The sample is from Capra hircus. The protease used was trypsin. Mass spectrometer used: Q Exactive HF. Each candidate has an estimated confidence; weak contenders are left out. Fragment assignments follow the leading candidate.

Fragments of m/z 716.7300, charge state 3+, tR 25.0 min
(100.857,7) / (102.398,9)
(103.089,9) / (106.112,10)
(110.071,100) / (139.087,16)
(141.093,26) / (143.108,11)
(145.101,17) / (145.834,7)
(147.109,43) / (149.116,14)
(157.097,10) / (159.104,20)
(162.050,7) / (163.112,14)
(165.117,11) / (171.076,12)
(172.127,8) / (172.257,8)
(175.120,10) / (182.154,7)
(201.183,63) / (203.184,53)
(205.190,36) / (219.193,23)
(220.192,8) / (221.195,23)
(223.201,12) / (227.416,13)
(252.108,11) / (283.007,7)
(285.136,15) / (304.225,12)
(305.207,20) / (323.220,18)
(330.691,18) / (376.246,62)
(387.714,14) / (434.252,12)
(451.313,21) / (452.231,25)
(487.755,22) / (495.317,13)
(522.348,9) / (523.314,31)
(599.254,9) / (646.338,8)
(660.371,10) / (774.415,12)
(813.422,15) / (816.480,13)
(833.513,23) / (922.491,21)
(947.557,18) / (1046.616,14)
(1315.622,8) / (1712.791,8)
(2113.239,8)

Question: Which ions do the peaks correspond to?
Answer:
451.31  y1+ +K(itraq8)
833.51  y4+ +PER
947.56  y5+ +N
1046.62  y6+ +V
813.42  y11++
376.25  b1+ +(itraq8)-A
523.31  b2+ +F
660.37  b3+ +H
330.69  b3++
774.42  b4+ +N
387.71  b4++
452.23  b5++ +E
487.76  b6++ +A
816.48  y4-NH3+
495.32  a2+
110.07  imm H

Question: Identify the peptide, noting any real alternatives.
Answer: (itraq8)-AFHNEAQVNPERK(itraq8)
How sure: almost certain, 99%
Alternative assignments: n/a

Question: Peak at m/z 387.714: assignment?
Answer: The signal at m/z 387.714 corresponds to b4++, namely the first 4 residues (AFHN), charge 2+.

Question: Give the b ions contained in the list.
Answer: b1, b2, b3, b4, b5 and b6.